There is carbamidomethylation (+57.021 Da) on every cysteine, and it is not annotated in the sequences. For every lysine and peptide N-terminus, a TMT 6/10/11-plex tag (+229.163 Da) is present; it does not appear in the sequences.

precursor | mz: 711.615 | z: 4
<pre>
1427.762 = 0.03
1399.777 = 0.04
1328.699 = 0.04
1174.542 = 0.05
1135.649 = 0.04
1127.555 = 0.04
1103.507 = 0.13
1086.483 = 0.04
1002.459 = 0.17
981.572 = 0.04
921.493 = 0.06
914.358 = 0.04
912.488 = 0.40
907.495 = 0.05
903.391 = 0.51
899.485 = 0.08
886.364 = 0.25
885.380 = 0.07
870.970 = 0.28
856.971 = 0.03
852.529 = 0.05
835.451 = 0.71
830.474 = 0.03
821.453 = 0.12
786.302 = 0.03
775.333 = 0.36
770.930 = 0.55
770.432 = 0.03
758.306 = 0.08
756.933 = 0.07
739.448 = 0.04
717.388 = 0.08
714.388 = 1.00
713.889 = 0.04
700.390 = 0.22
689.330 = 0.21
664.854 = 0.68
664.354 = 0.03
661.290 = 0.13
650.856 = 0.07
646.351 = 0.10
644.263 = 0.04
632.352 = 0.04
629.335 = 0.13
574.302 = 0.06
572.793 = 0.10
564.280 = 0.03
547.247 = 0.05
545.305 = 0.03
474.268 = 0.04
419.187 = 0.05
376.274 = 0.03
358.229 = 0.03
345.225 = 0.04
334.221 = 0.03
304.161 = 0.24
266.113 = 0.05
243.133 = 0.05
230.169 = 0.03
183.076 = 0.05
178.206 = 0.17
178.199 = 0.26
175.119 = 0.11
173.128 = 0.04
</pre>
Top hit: QTDDLRGEIAVLEATVQNNQDER [confident, 99%]
Modified residues: only the fixed ones; Calculated monoisotopic mass: 2842.4260 Da; Bonds covered: 18 of 22; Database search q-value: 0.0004; Measured neutral mass: 2842.431 Da; Order not shown by the fragments: T2-D3, L5-E8
Peak labels:
- 175.119: y1
- 230.169: cleaved tag
- 243.133: int EI
- 304.161: y2
- 358.229: b1
- 419.187: y3
- 547.247: y4
- 564.280: b8-NH3(2+)
- 572.793: b8(2+)
- 574.302: b3
- 629.335: b9(2+)
- 644.263: y5-NH3
- 661.290: y5
- 664.854: b10(2+)
- 689.330: b4
- 714.388: b11(2+)
- 758.306: y6-NH3
- 770.930: b12(2+)
- 775.333: y6
- 835.451: b13(2+)
- 870.970: b14(2+)
- 885.380: y7-H2O
- 886.364: y7-NH3
- 903.391: y7
- 912.488: b15-H2O(2+)
- 921.493: b15(2+)
- 1002.459: y8
- 1086.483: y9-NH3
- 1103.507: y9
- 1127.555: b8-NH3
- 1174.542: y10
- 1328.699: b10
- 1399.777: a11
- 1427.762: b11

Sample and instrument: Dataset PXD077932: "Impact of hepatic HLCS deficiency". Sampled organism(s): Mus musculus. The sample: run type: fraction series; material: liver; genotype: Hlcs floxed; time: 24 h fasted; tmt mix: eGFP-injected control and iCre-injected Hlcs liver knockout; fraction: 20. Proteins were digested with trypsin. The mass spectrometer used was Orbitrap Fusion Lumos, with HCD as the fragmentation method.